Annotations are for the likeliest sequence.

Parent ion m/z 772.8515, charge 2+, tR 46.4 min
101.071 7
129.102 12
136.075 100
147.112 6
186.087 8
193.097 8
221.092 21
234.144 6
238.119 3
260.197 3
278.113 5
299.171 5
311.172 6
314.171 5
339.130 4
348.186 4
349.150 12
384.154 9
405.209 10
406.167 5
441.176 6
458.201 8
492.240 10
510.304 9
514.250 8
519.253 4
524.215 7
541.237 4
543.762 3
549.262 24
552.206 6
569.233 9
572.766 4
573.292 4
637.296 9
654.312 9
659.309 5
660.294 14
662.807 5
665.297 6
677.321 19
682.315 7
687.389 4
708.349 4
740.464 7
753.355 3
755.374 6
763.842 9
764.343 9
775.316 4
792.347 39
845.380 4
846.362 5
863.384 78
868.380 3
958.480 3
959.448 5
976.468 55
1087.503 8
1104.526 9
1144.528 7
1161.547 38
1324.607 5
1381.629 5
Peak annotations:
  136.075 Y immonium
  863.384 y9
  976.468 y10
  792.347 y8
  1161.547 y12
  549.262 y6
  221.092 b2
  677.321 y7
  660.294 y7-NH3
  129.102 y1-H2O
  349.150 int. YGQ
  405.209 y4
  492.240 y5
  569.233 b5
  764.343 p-NH3^2
  1104.526 y11
  763.842 p-H2O^2
  384.154 b3
  186.087 int. GQ
  193.097 a2
  1087.503 y11-NH3
  1144.528 y12-NH3
  682.315 b6
  101.071 Q immonium
  234.144 y2
  441.176 b4
  147.112 y1
  665.297 b6-NH3
  552.206 b5-NH3
  1381.629 y14
  662.807 y13^2
  299.171 int. GQL
  1324.607 y13
  959.448 y10-NH3
  278.113 int. GYG
  659.309 y7-H2O
  846.362 y9-NH3
  775.316 y8-NH3
  572.766 y12-NH3^2
  845.380 y9-H2O
  348.186 y3
  541.237 a5
  868.380 b8
  543.762 y11-H2O^2
  753.355 b7
Hits:
1) YGYGQLADQGSGNSK (confidence 99%)
Precursor mass error: -1.2 ppm
Share of listed intensity explained: 85%
Backbone bonds with an ion: 14 of 14
Precursor neutral mass: 1543.688 Da

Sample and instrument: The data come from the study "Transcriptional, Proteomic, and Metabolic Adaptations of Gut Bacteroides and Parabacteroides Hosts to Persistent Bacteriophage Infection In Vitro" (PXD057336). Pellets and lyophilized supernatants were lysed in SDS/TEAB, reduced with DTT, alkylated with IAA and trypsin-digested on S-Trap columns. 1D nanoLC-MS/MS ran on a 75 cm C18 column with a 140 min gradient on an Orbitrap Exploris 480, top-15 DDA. Digestion enzyme: trypsin. The instrument in this experiment was Orbitrap Exploris 480; ions were fragmented by HCD.